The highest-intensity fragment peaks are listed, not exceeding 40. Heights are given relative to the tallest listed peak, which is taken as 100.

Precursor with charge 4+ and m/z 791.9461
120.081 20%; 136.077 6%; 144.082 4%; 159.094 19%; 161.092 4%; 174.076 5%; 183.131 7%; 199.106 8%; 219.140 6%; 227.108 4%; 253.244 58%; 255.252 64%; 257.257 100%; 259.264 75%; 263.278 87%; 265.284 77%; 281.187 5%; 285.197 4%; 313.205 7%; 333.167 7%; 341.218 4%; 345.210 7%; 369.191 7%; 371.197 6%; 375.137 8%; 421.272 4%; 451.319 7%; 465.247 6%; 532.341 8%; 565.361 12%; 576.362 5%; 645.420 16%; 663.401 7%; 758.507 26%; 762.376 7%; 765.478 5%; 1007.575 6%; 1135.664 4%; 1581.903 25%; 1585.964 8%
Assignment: (tmtpro)-VQILPEC(cam)VLPSTMSAVQLESLNK(tmtpro)
Posterior probability: 90%
Modified residues: a TMTpro tag on the N-terminus, carbamidomethylation on C7 and a TMTpro tag on K23
Formula: C127[13C]14H240N30[15N]4O42S2
Calculated monoisotopic mass: 3163.7482 Da
Error: +2.2 ppm
Share of listed intensity explained: 11%
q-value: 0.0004
Observed mass: 3163.755 Da
Identified fragments: 758.507 b_4; 645.420 b_3; 565.361 y_2; 532.341 b_2; 451.319 y_1; 765.478 y_4; 1135.664 y_7

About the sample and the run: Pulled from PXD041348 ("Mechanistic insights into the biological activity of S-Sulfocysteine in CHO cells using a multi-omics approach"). Sample from Cricetulus griseus. Sample details: run type: fraction series; strain: CHO-K1 GS; material: cells; extract: tryptic peptides, high pH reversed-phase fraction; fraction: fraction 4. The proteins had been digested by trypsin. Instrument: timsTOF Pro.